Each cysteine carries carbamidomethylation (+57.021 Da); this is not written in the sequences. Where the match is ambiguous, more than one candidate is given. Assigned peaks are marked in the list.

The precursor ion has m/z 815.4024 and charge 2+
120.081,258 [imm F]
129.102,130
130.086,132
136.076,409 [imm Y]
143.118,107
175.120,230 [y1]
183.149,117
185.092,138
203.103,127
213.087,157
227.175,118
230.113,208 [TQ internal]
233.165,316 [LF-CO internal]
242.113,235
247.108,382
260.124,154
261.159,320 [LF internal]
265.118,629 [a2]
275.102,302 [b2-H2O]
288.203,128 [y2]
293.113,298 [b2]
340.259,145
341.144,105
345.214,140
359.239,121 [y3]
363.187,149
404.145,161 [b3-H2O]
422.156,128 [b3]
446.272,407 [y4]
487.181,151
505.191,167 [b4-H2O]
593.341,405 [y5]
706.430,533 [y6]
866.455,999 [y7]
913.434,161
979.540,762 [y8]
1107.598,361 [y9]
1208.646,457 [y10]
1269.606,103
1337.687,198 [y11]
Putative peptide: EYETQLCLFSALR (almost certain)
Modified residues: only the fixed ones
Monoisotopic mass: 1628.7868 Da
Matched intensity: 74%
Cleavages seen: 11 of 12
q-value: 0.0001
Protein's organism: Psylliodes chrysocephalus
Stretches of unproven order: E1-Y2

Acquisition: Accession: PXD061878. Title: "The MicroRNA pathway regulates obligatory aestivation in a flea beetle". The biological material was derived from Psylliodes chrysocephalus. Recorded for this sample: material: whole body, adult females (pool of 4). The digesting enzyme was trypsin. Spectra were recorded on Q Exactive using HCD fragmentation.